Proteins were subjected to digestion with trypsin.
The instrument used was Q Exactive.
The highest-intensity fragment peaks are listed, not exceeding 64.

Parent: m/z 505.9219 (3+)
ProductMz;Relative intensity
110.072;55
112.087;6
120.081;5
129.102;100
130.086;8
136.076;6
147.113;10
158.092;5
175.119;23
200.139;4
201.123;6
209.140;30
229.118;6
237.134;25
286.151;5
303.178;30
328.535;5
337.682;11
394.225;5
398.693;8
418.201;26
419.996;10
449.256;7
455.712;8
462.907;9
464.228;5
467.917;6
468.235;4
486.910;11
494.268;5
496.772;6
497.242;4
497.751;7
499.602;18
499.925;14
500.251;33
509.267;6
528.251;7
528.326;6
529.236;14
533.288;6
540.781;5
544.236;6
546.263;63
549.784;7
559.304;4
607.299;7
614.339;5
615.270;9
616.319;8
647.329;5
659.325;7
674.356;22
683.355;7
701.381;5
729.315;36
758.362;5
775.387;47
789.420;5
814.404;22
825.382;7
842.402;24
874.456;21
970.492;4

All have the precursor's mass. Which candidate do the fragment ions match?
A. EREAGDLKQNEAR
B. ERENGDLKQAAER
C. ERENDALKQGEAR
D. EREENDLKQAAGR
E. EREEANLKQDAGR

E (EREEANLKQDAGR).

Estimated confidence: 0.99
What each peak is: y5 (546.263), b6 (729.315), precursor-NH3^3 (500.251), y3 (303.178), y4 (418.201), b7 (842.402), y1 (175.119), y6 (674.356), a7 (814.404), y5-NH3 (529.236), y6^2 (337.682), b5 (615.270), y12^3 (462.907), y5-H2O (528.251), b10^2 (607.299), b9^2 (549.784), b7-NH3 (825.382), b4 (544.236), imm. R-NH3 (112.087), b9-H2O^2 (540.781), y1-NH3 (158.092), b2 (286.151), y7^2 (394.225), b8 (970.492)